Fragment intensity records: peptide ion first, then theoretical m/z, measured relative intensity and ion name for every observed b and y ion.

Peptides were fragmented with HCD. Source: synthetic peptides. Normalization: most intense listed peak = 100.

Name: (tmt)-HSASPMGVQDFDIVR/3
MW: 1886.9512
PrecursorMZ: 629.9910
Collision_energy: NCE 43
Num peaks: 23
175.12 55 y1
184.12 5 b1^2+
227.63 15 b2^2+
263.15 6 b3^2+
274.19 17 y2
306.67 21 b4^2+
355.20 18 b5^2+
367.23 44 b1
387.27 63 y3
449.23 7 b7^2+
454.26 44 b2
502.30 18 y4
525.30 46 b3
612.33 100 b4
649.37 55 y5
764.39 32 y6
840.42 9 b6
892.45 28 y7
897.45 21 b7
991.52 7 y8
1048.54 22 y9
1179.58 8 y10
1276.64 3 y11

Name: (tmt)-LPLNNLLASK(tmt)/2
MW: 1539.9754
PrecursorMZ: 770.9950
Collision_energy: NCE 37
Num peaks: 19
343.25 100 b1
376.28 21 y1
440.31 7 b2
463.31 37 y2
534.34 49 y3
553.39 7 b3
599.87 6 y9^2+
647.43 37 y4
667.43 8 b4
760.51 11 y5
781.48 13 b5
874.56 9 y6
894.56 10 b6
988.60 10 y7
1007.65 7 b7
1078.68 4 b8
1101.68 4 y8
1165.71 2 b9
1198.74 37 y9

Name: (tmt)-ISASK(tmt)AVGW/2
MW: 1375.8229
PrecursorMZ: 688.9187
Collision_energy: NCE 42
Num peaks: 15
205.10 5 y1
262.12 8 y2
343.25 83 b1
430.29 74 b2
473.31 87 b5^2+
501.32 64 b3
508.83 100 b6^2+
558.36 37 b7^2+
586.87 15 b8^2+
588.36 53 b4
789.48 53 y5
876.51 27 y6
945.61 6 b5
947.55 15 y7
1034.58 72 y8

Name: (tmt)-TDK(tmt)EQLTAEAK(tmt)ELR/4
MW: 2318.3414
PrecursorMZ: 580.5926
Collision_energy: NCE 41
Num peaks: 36
175.12 68 y1
288.20 100 y2
331.22 8 b1
387.76 1 y4^2+
402.26 12 b3^2+
417.25 5 y3
423.27 29 y5^2+
446.24 39 b2
463.28 6 y10^3+
466.78 36 b4^2+
487.80 3 y6^2+
523.31 5 y7^2+
530.81 50 b5^2+
573.84 16 y8^2+
587.35 24 b6^2+
625.38 17 y12^3+
630.38 8 y9^2+
635.04 14 b11^3+
637.87 16 b7^2+
663.72 5 y13^3+
673.39 10 b8^2+
678.06 34 b12^3+
694.41 7 y10^2+
715.75 21 b13^3+
737.91 12 b9^2+
758.93 3 y11^2+
773.43 5 b10^2+
845.54 4 y5
932.55 1 b4
974.58 3 y6
995.07 7 y13^2+
1016.58 2 b12^2+
1045.62 4 y7
1146.67 7 y8
1259.75 2 y9
1387.81 1 y10

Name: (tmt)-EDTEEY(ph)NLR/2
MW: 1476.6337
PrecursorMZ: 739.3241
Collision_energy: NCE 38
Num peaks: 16
175.12 100 y1
288.20 21 y2
359.21 37 b1
402.25 15 y3
474.24 85 b2
575.29 19 b3
645.28 21 y4
704.33 41 b4
774.32 16 y5
833.37 54 b5
903.36 3 y6
1004.41 35 y7
1076.40 12 b6
1119.44 12 y8
1190.45 18 b7
1303.53 16 b8

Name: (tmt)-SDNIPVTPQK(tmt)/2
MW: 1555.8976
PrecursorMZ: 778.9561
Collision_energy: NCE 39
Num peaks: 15
317.20 11 b1
376.28 37 y1
432.23 59 b2
504.33 7 y2
546.27 98 b3
601.39 100 y3
659.36 54 b4
702.43 27 y4
756.41 8 b5
801.50 3 y5
855.48 11 b6
898.56 44 y6
956.53 8 b7
1011.64 2 y7
1125.68 1 y8

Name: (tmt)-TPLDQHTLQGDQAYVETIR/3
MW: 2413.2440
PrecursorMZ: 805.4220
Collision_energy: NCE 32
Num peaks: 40
175.12 21 y1
288.20 3 y2
331.22 23 b1
389.25 11 y3
461.25 53 b6^2+
490.26 10 y8^2+
511.78 89 b7^2+
518.29 14 y4
541.35 7 b3
568.32 20 b8^2+
576.29 2 y10^2+
617.36 14 y5
632.35 36 b9^2+
656.38 90 b4
660.86 8 b10^2+
718.37 21 b11^2+
747.38 2 y13^2+
780.43 22 y6
782.40 17 b12^2+
784.44 100 b5
815.91 9 y14^2+
817.92 19 b13^2+
851.46 23 y7
879.94 5 y15^2+
899.45 9 b14^2+
921.50 14 b6
937.46 2 y16^2+
948.99 3 b15^2+
979.52 37 y8
1013.51 3 b16^2+
1022.55 4 b7
1042.52 9 y18^2+
1094.55 18 y9
1120.57 3 b18^2+
1135.63 2 b8
1151.57 83 y10
1279.63 53 y11
1392.71 40 y12
1435.74 2 b11
1493.76 21 y13

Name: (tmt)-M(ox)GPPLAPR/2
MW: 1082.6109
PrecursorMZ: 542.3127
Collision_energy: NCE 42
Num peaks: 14
175.12 59 y1
272.17 56 y2
277.18 2 y5^2+
325.70 8 y6^2+
343.21 22 y3
377.21 16 b1
434.23 25 b2
456.29 5 y4
531.28 6 b3
553.35 16 y5
650.40 41 y6
707.42 100 y7
741.42 11 b5
812.45 8 b6

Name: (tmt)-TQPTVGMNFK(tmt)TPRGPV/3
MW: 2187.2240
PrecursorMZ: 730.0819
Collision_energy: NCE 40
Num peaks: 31
215.14 27 y2
272.16 12 y3
331.22 85 b1
428.26 2 y4
459.28 100 b2
492.31 4 y7^2+
525.31 42 y5
565.85 8 y8^2+
622.87 5 y9^2+
626.36 14 y6
657.38 29 b4
688.39 2 y10^2+
716.90 13 y11^2+
756.45 14 b5
766.43 5 y12^2+
781.94 9 b10^2+
813.47 28 b6
816.96 9 y13^2+
832.47 7 b11^2+
865.48 28 y14^2+
880.99 3 b12^2+
929.51 3 y15^2+
944.51 9 b7
983.62 9 y7
1130.69 6 y8
1244.73 6 y9
1375.77 3 y10
1432.79 18 y11
1531.86 5 y12
1632.91 4 y13
1729.96 6 y14

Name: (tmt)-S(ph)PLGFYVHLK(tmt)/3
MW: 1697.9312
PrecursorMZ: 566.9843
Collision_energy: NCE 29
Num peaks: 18
313.71 100 y3^2+
363.25 21 y4^2+
376.28 65 y1
397.17 32 b1
444.78 10 y5^2+
489.36 87 y2
546.82 8 y7^2+
605.80 43 b8^2+
607.31 7 b3
626.42 67 y3
651.89 42 y9^2+
662.34 12 b9^2+
664.33 10 b4
725.49 11 y4
811.40 31 b5
888.55 2 y5
974.46 30 b6
1073.53 33 b7

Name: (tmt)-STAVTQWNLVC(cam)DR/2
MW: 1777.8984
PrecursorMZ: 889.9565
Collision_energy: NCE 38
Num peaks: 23
175.12 100 y1
290.15 13 y2
317.20 42 b1
418.25 42 b2
450.18 20 y3
489.29 80 b3
549.24 13 y4
588.36 70 b4
662.33 12 y5
689.40 31 b5
776.37 14 y6
817.46 52 b6
962.45 16 y7
1003.54 10 b7
1090.51 10 y8
1117.58 17 b8
1191.56 26 y9
1230.67 7 b9
1290.63 13 y10
1329.74 3 b10
1361.66 12 y11
1462.71 8 y12
1604.79 5 b12